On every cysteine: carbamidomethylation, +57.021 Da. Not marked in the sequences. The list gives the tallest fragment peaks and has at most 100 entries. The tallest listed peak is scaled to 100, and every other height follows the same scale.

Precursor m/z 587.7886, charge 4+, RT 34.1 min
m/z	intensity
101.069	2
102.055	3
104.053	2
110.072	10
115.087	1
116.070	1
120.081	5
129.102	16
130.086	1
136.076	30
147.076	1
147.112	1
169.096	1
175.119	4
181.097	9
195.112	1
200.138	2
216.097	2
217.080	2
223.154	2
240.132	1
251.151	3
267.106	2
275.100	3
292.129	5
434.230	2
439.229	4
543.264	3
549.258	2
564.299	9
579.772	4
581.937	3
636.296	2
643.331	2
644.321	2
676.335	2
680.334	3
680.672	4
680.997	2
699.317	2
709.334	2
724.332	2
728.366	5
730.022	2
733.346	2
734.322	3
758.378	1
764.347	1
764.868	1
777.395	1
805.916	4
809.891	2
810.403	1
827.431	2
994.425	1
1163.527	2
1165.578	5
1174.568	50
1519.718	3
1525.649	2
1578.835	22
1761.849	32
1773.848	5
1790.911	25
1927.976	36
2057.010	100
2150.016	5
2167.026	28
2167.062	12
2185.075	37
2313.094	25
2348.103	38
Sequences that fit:
1) YQEHPDLARRTAQEVDTYR (prob. 90%)
Theoretical neutral mass: 2347.1305 Da
Mass error: -2.2 ppm
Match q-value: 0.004
Identified fragments:
imm Q	101.069
imm E	102.055
imm H	110.072
imm Y	136.076
y1	175.119
internal DT	217.080
internal EH	267.106
b2-NH3	275.100
b2	292.129
y3	439.229
y5-NH3	636.296
y16+++	643.331
prec++	1174.568
y13	1578.835
y15	1790.911
y16	1927.976
y17	2057.010
y18-H2O	2167.062
y18	2185.075

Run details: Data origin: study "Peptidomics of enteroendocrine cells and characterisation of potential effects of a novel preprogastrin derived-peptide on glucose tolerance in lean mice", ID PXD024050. Taxonomy: Mus musculus. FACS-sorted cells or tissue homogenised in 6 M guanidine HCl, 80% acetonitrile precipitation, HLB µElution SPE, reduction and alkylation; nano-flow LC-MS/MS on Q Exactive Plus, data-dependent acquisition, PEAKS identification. Protease treatment was omitted before the peptides were measured.